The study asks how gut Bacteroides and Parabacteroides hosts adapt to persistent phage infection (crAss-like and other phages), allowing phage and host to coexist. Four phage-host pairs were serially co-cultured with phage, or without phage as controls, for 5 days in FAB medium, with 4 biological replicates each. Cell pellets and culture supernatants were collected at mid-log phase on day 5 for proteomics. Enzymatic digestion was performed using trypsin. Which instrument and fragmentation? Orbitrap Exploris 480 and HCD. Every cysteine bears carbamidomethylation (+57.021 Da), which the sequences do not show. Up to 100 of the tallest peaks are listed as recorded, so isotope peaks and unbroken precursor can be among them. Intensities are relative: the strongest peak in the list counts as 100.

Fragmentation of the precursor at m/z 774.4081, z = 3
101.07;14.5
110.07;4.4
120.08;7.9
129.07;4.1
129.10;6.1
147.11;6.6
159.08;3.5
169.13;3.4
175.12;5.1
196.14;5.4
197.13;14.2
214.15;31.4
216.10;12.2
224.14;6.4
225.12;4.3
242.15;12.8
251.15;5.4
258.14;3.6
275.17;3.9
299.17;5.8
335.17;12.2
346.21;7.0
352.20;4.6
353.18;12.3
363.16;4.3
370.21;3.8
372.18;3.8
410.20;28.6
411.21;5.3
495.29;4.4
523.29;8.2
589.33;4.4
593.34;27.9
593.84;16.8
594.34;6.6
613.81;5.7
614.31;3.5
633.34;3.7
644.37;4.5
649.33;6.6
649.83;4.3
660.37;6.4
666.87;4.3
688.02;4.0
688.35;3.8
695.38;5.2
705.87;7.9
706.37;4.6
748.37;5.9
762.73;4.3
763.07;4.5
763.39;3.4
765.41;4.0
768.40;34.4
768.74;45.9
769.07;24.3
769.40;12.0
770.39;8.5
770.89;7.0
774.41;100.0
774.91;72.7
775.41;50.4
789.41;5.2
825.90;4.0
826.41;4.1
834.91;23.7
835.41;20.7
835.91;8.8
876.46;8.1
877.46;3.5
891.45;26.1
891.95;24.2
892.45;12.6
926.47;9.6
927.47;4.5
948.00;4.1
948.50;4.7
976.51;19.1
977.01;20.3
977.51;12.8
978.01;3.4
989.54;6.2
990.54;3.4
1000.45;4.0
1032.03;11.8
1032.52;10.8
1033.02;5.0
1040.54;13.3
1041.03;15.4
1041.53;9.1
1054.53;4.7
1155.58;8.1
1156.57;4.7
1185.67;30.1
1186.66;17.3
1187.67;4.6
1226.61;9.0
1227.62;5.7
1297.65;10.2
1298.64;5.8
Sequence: QIQGLIEELAATQHEAGSVAQK 0.99
Modified residues: none
Calculated mass: 2320.2023 Da
Precursor error: +0.1 ppm
Share of listed intensity explained: 59%
Neutral mass: 2320.202 Da
Stretches of unproven order: Q1-I2, G17-V19
Peak annotations:
101.07: a1
110.07: immonium H
129.07: internal AG
129.10: y1-H2O
147.11: y1
214.15: a2
224.14: b2-H2O
225.12: b2-NH3
242.15: b2
258.14: y2-NH3
275.17: y2
299.17: internal IQG
346.21: y3
352.20: b3-H2O
353.18: b3-NH3
370.21: b3
372.18: internal IEE
410.20: b4-NH3
411.21: b4-NH3 isotope
523.29: b5-NH3
589.33: y6
613.81: y12++
614.31: y12++ isotope
649.33: y13++
649.83: y13++ isotope
660.37: y7
705.87: y14++
706.37: y14++ isotope
765.41: b7-NH3
768.40: precursor-H2O+++
768.74: precursor-H2O+++ isotope
769.07: precursor-H2O+++ 2nd isotope
769.40: precursor-H2O+++ 3rd isotope
770.39: y15++
770.89: y15++ isotope
789.41: y8
825.90: y16-H2O++
826.41: y16-H2O++ isotope
834.91: y16++
835.41: y16++ isotope
835.91: y16++ 2nd isotope
891.45: y17++
891.95: y17++ isotope
892.45: y17++ 2nd isotope
926.47: y9
927.47: y9 isotope
948.00: y18++
948.50: y18++ isotope
976.51: y19++
977.01: y19++ isotope
977.51: y19++ 2nd isotope
978.01: y19++ 3rd isotope
1032.03: y20-NH3++
1032.52: y20-NH3++ isotope
1033.02: y20-NH3++ 2nd isotope
1040.54: y20++
1041.03: y20++ isotope
1041.53: y20++ 2nd isotope
1054.53: y10
1155.58: y11
1226.61: y12
1227.62: y12 isotope
1297.65: y13
1298.64: y13 isotope
Probable second peptide in the scan: SAGFPVIKDLMVDR, 2+, precursor 774.42. Ions: b2 159.08, y1 175.12, b3 216.10, b4 363.16, y5 633.34, y6 748.37, y7 876.46, y8 989.54, y10 1185.67